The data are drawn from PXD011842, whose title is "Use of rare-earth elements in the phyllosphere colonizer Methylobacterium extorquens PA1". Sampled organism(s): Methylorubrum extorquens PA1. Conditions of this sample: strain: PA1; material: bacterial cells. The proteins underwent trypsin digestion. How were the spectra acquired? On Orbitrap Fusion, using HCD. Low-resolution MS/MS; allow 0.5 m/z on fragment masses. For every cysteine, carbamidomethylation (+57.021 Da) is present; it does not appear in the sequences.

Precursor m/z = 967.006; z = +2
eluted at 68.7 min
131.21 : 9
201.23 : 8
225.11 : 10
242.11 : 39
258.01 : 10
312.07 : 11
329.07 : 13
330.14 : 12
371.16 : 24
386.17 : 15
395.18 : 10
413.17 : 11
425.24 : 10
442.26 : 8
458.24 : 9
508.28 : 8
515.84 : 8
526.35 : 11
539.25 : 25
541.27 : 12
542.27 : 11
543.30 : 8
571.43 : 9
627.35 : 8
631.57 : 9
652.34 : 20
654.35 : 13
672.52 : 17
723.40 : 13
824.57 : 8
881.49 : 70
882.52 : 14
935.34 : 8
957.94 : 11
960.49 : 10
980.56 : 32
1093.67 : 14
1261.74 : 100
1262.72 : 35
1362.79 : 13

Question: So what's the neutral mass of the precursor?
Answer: It is 1931.997 Da, since (m/z − 1.00728) × 2 gives that value.

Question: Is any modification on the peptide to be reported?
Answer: Modifications to report: none.

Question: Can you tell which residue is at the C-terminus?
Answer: R = arginine.

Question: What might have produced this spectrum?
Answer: {"LQEAETPALVGTALGSGYR": "confident, 99%"}

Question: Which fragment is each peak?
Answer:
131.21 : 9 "?"
201.23 : 8 "?"
225.11 : 10 "b2-NH3"
242.11 : 39 "b2"
258.01 : 10 "?"
312.07 : 11 "?"
329.07 : 13 "?"
330.14 : 12 "?"
371.16 : 24 "b3"
386.17 : 15 "?"
395.18 : 10 "y3"
413.17 : 11 "?"
425.24 : 10 "b4-NH3"
442.26 : 8 "b4"
458.24 : 9 "?"
508.28 : 8 "?"
515.84 : 8 "?"
526.35 : 11 "?"
539.25 : 25 "y5"
541.27 : 12 "?"
542.27 : 11 "?"
543.30 : 8 "?"
571.43 : 9 "b5"
627.35 : 8 "?"
631.57 : 9 "y13 2+"
652.34 : 20 "y6"
654.35 : 13 "b6-H2O"
672.52 : 17 "b6"
723.40 : 13 "y7"
824.57 : 8 "y8"
881.49 : 70 "y9"
882.52 : 14 "y9 13C"
935.34 : 8 "?"
957.94 : 11 "parent-H2O 2+"
960.49 : 10 "?"
980.56 : 32 "y10"
1093.67 : 14 "y11"
1261.74 : 100 "y13"
1262.72 : 35 "y13 13C"
1362.79 : 13 "y14"